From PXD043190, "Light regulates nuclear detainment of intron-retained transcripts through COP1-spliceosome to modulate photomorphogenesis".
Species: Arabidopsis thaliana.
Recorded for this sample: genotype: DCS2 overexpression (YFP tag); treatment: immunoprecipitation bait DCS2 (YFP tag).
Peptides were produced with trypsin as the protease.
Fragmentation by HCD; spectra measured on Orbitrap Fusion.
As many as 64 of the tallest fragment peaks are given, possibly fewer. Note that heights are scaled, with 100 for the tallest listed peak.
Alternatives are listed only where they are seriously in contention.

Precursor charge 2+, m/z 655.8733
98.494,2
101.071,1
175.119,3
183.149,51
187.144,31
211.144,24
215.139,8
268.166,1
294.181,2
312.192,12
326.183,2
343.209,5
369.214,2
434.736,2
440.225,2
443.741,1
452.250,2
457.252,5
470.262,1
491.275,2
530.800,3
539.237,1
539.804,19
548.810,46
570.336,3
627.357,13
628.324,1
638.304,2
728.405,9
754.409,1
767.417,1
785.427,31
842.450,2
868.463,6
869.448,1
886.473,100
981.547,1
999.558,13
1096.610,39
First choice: TIPITGTGINPAR - firm, 99%
Theoretical neutral mass: 1309.7354 Da | Mass error: -2.6 ppm | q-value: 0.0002 | Precursor neutral mass: 1309.732 Da
Annotated peaks: y1 (175.12), internal-IP-CO (183.15), a2 (187.14), internal-IP (211.14), b2 (215.14), b3-H2O (294.18), b3 (312.19), y3-NH3 (326.18), y3 (343.21), internal-PITG (369.21), y9-H2O++ (434.74), y4-NH3 (440.23), y9++ (443.74), y4 (457.25), internal-PITGT (470.26), y10-H2O++ (491.28), y11-H2O++ (539.80), y11++ (548.81), y5 (570.34), y6 (627.36), y7 (728.41), y8-H2O (767.42), y8 (785.43), y9-H2O (868.46), y9-NH3 (869.45), y9 (886.47), y10-H2O (981.55), y10 (999.56), y11 (1096.61)